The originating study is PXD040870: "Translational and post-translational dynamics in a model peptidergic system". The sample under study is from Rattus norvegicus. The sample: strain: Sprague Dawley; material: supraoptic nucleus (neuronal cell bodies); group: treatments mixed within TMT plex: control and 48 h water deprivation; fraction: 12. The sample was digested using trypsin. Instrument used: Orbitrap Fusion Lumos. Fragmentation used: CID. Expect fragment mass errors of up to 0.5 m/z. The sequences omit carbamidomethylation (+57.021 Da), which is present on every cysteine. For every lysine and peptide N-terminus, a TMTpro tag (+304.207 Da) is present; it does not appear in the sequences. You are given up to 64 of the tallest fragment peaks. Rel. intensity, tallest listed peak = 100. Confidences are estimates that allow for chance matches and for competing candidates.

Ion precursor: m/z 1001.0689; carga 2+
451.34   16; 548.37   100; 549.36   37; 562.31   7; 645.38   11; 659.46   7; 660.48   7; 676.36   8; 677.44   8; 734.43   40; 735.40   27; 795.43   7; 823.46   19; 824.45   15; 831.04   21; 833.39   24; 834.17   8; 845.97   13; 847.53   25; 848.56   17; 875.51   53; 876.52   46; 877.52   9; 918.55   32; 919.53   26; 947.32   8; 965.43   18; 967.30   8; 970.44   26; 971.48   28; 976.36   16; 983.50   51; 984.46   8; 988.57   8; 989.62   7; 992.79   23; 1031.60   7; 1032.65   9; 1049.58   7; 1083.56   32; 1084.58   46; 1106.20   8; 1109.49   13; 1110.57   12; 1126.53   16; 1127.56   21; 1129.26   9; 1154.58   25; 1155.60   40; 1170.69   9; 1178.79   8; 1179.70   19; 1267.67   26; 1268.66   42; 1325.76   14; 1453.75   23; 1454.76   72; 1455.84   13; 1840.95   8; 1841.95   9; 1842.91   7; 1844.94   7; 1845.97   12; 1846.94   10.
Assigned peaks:
mz,ion
451.34,y1 +K
548.37,y2 +P
677.44,y3 +E
734.43,y4 +G
847.53,y5 +L
918.55,y6 +A
1031.60,y7 +I
1178.79,y8 +F
1325.76,y9 +F
562.31,b2 +QE
676.36,b3 +N
823.46,b4 +F
970.44,b5 +F
1083.56,b6 +I
1154.58,b7 +A
1267.67,b8 +L
1453.75,b10 +GE
795.43,a4
549.36,y2 13C
848.56,y5 13C
Putative IDs:
  QENFFIALGEPK | 0.99
Modifications: only the fixed ones | Elemental formula: C81[13C]14H147N17[15N]4O25 | Calculated monoisotopic mass: 2000.1228 Da | Precursor error: +0.2 ppm | Bond coverage: 10 of 11 | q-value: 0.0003 | Source protein: Sodium/calcium exchanger 3 (Slc8a3, P70549) | Species: Rattus norvegicus | Precursor neutral mass: 2000.123 Da